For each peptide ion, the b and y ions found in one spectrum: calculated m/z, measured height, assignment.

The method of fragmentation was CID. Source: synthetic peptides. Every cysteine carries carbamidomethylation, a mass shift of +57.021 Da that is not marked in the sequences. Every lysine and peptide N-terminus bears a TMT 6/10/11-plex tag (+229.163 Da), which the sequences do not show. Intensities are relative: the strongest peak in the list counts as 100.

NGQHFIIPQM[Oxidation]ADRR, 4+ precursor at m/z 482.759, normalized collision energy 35
166.114	6	y2 2+
175.119	1	y1
331.220	3	y2
333.680	17	b4 2+
334.843	1	y8 3+
401.235	1	b2
407.214	11	b5 2+
445.219	7	y7 2+
446.247	5	y3
463.756	6	b6 2+
467.247	100	y11 3+
501.761	4	y8 2+
520.298	4	b7 2+
529.293	13	b3
558.303	22	y9 2+
585.305	2	b13 3+
631.837	19	y10 2+
632.854	6	b9 2+
666.352	4	b4
700.367	1	y11 2+
799.403	6	b12 2+
1039.589	2	b7

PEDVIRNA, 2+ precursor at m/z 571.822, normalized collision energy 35
204.098	2	y2
327.223	2	b1
344.193	4	y6 2+
360.199	6	y3
408.714	1	y7 2+
456.266	60	b2
470.277	69	b6 2+
473.283	19	y4
527.298	100	b7 2+
670.361	32	b4
687.378	24	y6
783.445	34	b5
816.421	7	y7

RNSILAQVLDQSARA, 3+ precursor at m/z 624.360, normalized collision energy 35
250.661	1	b2 2+
294.177	3	b3 2+
317.193	2	y3
350.719	3	b4 2+
386.271	1	b1
404.225	5	y4
407.261	12	b5 2+
442.779	15	b6 2+
494.265	2	y9 2+
506.809	80	b7 2+
532.284	49	y5
556.343	57	b8 2+
587.346	2	b3
612.885	18	b9 2+
647.311	28	y6
670.398	100	b10 2+
700.430	4	b4
734.428	11	b11 2+
743.405	2	y14 2+
760.395	41	y7
777.944	3	b12 2+
813.514	9	b5
859.463	22	y8
884.552	8	b6
987.522	6	y9
1012.610	7	b7
1058.559	4	y10
1111.678	3	b8

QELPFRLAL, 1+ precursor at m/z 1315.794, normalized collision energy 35
472.324	5	y4
487.271	35	b2
600.355	50	b3
619.393	1	y5
697.408	4	b4
716.445	25	y6
829.529	100	y7
844.477	11	b5
958.572	27	y8
1000.578	31	b6
1113.662	9	b7
1184.699	27	b8

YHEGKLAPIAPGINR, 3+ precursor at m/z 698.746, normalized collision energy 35
230.137	8	y4 2+
393.234	7	b1
402.246	3	y3
419.251	4	y8 2+
459.267	1	y4
530.292	7	b2
537.311	21	b5 2+
556.320	14	y5
593.853	32	b6 2+
627.357	10	y6
629.371	100	b7 2+
659.335	12	b3
677.898	42	b8 2+
716.357	24	b4
718.451	35	y12 2+
734.440	13	b9 2+
740.441	2	y7
769.958	23	b10 2+
782.972	9	y13 2+
837.494	55	y8
846.995	4	b12 2+
851.502	22	y14 2+
903.538	5	b13 2+
908.531	11	y9
960.559	18	b14 2+
1021.615	6	y10
1257.736	1	b7

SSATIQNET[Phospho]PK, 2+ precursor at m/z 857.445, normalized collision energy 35
376.276	17	y1
473.328	100	y2
475.271	2	b3
513.247	2	y6 2+
576.319	9	b4
620.313	1	y8 2+
654.343	5	y3
655.831	3	y9 2+
689.403	13	b5
699.347	5	y10 2+
783.385	9	y4
817.462	41	b6
897.428	1	y5
931.505	7	b7
1060.547	6	b8
1138.571	3	y7
1239.618	2	y8
1241.561	6	b9
1310.656	1	y9
1338.614	3	b10
1397.688	2	y10

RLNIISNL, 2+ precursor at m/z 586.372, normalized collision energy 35
246.145	1	y2
333.177	2	y3
363.745	5	b4 2+
386.271	2	b1
420.287	11	b5 2+
446.261	2	y4
463.803	12	b6 2+
499.355	2	b2
520.824	100	b7 2+
559.345	2	y5
613.398	2	b3
726.482	6	b4
839.566	12	b5
926.598	5	b6
1040.641	1	b7

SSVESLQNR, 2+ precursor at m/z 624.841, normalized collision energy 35
289.162	8	y2
317.202	14	b1
404.234	18	b2
417.220	5	y3
503.303	29	b3
530.305	7	y4
617.337	100	y5
632.345	46	b4
719.377	38	b5
746.379	22	y6
832.461	32	b6
845.448	14	y7
932.480	34	y8
960.520	36	b7
1074.563	25	b8

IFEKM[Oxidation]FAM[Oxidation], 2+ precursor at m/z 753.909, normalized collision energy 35
343.254	13	b1
488.815	8	b4 2+
490.323	7	b2
531.194	3	y4
562.333	8	b5 2+
582.785	1	y7 2+
619.365	17	b3
635.867	33	b6 2+
671.386	100	b7 2+
888.452	10	y5
976.623	5	b4
1017.495	3	y6
1123.659	2	b5
1164.563	15	y7
1270.727	1	b6
1341.764	1	b7